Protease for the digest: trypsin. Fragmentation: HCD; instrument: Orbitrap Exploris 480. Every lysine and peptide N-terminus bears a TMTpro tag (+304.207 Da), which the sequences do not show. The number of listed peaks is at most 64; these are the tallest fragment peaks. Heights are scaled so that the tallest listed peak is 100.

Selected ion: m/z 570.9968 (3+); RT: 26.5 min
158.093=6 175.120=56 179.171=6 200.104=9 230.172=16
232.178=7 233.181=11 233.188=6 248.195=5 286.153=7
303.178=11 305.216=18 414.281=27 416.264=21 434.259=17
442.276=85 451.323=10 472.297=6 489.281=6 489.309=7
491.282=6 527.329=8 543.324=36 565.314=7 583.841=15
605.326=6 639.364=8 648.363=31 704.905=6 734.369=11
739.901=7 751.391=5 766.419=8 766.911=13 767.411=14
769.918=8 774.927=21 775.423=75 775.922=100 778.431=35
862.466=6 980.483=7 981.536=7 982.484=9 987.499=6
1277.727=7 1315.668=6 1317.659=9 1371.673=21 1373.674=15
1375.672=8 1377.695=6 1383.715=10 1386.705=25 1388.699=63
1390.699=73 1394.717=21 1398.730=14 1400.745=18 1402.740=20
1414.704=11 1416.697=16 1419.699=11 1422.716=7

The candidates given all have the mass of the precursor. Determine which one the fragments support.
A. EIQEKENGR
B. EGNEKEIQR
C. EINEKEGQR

Answer: B, EGNEKEIQR.

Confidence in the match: 99%
Fragment annotation: 175.12 y1 | 303.18 y2 | 416.26 y3 | 489.31 y5++ | 1277.73 y8 | 639.36 y8++ | 434.26 b1 | 491.28 b2 | 605.33 b3 | 734.37 b4 | 583.84 b5++ | 648.36 b6++ | 704.91 b7++ | 158.09 y1-NH3 | 286.15 y2-NH3 | 305.22 cleaved tag